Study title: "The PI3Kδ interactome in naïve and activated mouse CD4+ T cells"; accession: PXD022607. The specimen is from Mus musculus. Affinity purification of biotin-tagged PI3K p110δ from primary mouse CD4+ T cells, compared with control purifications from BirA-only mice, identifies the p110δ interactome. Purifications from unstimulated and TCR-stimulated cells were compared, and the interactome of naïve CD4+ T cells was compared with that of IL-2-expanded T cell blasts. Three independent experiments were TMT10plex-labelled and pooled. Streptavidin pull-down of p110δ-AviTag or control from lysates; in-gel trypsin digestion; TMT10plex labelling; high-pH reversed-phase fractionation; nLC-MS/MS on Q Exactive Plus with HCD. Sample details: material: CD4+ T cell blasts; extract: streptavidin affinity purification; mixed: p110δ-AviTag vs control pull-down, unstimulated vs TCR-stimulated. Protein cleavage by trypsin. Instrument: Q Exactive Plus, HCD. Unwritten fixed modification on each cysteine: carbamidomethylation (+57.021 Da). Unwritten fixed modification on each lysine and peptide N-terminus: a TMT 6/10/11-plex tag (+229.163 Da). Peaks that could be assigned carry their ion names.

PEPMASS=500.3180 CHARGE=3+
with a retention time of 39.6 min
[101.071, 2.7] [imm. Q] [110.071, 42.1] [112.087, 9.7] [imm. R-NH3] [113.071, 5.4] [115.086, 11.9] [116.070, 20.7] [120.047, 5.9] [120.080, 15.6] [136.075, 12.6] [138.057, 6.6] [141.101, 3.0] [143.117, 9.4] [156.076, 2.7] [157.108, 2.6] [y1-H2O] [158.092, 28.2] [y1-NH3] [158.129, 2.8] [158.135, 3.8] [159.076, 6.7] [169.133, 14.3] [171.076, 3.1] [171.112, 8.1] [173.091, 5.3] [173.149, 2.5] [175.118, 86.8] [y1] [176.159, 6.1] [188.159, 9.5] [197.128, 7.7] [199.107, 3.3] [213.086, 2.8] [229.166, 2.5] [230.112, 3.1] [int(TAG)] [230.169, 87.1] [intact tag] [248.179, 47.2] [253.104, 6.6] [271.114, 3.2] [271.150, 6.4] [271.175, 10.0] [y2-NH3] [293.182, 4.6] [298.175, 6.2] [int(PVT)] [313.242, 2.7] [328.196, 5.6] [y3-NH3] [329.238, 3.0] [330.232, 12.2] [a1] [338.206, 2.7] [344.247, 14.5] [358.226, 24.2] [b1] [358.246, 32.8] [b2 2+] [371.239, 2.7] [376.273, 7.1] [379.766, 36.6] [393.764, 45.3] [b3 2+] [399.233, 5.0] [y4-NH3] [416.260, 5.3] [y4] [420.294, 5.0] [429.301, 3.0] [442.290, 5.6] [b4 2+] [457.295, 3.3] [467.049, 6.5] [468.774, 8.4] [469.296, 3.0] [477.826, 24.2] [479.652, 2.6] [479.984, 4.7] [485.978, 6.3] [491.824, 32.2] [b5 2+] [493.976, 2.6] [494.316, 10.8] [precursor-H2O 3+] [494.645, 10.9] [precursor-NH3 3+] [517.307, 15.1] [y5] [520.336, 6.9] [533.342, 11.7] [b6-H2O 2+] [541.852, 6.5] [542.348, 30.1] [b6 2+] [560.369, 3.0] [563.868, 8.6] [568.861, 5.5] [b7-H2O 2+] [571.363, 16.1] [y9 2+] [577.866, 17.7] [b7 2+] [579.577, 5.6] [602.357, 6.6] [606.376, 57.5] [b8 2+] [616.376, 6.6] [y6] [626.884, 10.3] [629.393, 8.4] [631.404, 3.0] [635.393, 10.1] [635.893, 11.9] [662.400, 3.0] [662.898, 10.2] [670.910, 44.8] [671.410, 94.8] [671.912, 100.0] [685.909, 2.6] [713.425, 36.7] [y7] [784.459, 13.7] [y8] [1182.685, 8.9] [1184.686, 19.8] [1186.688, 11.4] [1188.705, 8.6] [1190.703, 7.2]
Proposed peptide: QKAPVTAGLR (prob. 99%)
Modified residues: only the fixed ones; Mass error: -5.0 ppm; Matched intensity: 44%; Backbone bonds with an ion: 9 of 9; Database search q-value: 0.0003; Source protein: Tyrosine-protein kinase ITK/TSK (Itk, Q03526); Protein positions: 348-357; Taxon: Mus musculus; Measured neutral mass: 1497.932 Da